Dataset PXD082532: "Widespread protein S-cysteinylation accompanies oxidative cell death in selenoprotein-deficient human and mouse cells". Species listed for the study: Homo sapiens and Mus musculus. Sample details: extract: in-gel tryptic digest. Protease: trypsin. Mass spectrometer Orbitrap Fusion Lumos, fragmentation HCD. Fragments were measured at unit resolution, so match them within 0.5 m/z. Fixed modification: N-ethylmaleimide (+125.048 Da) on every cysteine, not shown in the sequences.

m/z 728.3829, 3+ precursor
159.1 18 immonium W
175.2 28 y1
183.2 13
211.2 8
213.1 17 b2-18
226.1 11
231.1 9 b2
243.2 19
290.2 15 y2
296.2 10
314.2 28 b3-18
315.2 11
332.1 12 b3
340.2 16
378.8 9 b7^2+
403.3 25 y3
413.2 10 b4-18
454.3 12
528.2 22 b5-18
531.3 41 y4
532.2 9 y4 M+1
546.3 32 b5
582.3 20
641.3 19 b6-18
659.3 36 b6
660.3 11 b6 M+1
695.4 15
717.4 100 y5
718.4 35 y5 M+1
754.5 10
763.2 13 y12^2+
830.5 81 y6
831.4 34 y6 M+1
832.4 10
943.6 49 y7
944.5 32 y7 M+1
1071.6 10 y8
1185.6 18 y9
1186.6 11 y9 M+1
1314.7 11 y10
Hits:
- (ac)-TSTVDLPIENQLLWQIDR (probable, 85%)
Error: -0.1 ppm
Protein match: Heat shock 70 kDa protein 4 (HSPA4, P34932)
Protein positions: 574-591
Precursor neutral mass: 2182.127 Da
Order not shown by the fragments: T1-S2, V4-D5